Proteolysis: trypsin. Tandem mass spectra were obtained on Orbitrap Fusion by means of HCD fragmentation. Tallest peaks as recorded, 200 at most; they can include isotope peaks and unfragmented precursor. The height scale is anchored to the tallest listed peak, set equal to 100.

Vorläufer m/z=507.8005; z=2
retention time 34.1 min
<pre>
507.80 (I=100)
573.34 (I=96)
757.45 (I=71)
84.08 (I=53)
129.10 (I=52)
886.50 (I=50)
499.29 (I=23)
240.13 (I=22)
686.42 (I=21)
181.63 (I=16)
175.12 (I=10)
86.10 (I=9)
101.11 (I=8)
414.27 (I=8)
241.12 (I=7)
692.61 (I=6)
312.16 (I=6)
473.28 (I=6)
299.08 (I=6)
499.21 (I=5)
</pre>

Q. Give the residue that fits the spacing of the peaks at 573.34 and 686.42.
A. Spacing 113.08 -> leucine or isoleucine (L/I), residue mass 113.08.

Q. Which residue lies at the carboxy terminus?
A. Arginine (R)

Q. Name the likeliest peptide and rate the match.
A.
1) KEALPSLTR [confident, 99%]

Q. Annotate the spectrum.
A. 175.12: y1; 573.34: y5; 686.42: y6; 757.45: y7; 886.50: y8; 240.13: b2-H2O; 241.12: b2-NH3; 312.16: b3-NH3; 101.11: a1; 499.29: p-NH3++; 507.80: p++; 84.08: imm(K-NH3); 86.10: imm(L/I)

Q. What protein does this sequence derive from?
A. Conserved oligomeric Golgi complex subunit 3 (COG3, F4HQ84), residues 347 to 355; the same sequence is also encoded elsewhere (other genes: 2).